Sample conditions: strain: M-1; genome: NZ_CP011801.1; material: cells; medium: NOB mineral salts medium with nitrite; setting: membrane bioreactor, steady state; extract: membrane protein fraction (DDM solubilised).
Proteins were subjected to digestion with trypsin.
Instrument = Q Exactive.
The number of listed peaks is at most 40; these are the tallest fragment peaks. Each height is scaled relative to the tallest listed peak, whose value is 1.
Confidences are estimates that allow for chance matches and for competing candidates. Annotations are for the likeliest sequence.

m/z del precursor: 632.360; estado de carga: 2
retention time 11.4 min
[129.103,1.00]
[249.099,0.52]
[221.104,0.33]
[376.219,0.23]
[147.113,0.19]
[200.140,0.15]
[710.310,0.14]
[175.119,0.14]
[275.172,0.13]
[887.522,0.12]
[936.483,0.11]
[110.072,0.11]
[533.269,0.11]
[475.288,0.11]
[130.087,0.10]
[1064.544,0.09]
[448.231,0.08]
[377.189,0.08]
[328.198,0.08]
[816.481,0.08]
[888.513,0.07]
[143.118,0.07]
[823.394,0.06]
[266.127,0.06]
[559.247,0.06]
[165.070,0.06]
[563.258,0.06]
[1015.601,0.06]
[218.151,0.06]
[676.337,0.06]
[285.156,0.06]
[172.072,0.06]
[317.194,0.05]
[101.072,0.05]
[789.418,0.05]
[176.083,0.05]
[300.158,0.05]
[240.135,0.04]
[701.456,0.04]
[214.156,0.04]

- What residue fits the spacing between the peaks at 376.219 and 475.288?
  Difference 99.069, in line with valine (V) (residue mass 99.068).

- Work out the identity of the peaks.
  101.072: Q immonium; 110.072: H immonium; 129.103: y1-H2O; 130.087: y1-NH3; 147.113: y1; 200.140: y2-H2O; 218.151: y2; 221.104: a2; 249.099: b2; 275.172: y3; 300.158: internal ADL; 376.219: y4; 377.189: b3; 448.231: b4; 475.288: y5; 563.258: b5; 676.337: b6; 701.456: y7; 789.418: b7; 816.481: y8; 887.522: y9

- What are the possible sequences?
  (pyro)-QHKADLIVTGAK [firm, 99%]